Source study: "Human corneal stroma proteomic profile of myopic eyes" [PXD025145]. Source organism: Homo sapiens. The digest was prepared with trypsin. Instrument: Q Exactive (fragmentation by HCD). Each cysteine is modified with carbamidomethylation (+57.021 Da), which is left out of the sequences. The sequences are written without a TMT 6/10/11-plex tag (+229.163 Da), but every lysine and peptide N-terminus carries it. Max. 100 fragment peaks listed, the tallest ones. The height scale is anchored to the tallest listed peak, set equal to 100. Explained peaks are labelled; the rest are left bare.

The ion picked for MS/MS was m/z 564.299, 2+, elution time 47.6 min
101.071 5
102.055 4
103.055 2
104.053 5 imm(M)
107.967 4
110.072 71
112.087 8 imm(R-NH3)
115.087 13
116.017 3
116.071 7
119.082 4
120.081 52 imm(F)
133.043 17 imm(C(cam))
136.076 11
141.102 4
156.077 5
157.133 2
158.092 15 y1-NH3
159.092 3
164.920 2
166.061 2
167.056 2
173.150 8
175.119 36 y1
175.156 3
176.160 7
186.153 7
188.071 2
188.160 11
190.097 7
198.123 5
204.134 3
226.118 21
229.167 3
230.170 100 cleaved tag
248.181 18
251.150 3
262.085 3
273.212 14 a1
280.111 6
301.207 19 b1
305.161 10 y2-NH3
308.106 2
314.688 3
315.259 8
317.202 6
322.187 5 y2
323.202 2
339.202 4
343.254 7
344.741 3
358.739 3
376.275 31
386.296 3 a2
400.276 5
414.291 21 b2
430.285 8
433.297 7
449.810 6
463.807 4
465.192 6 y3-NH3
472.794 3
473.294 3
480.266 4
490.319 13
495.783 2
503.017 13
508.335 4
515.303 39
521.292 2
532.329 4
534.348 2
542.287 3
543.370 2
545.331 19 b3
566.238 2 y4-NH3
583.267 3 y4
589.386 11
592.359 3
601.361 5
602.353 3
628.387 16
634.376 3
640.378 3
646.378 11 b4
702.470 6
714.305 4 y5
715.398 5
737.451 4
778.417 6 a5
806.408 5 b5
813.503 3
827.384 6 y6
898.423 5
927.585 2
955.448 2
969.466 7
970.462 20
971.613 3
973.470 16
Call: ALMTCFR
Probability: 0.98
Next best: none
Mods: only the fixed ones | Molecular formula: C46[13C]4H83N12[15N]O12S2 | Matched intensity: 39% | Cleavages seen: 6 of 6 | Protein: Keratocan (KERA, O60938) | Protein's organism: Homo sapiens | Termini: one end was not made by the enzyme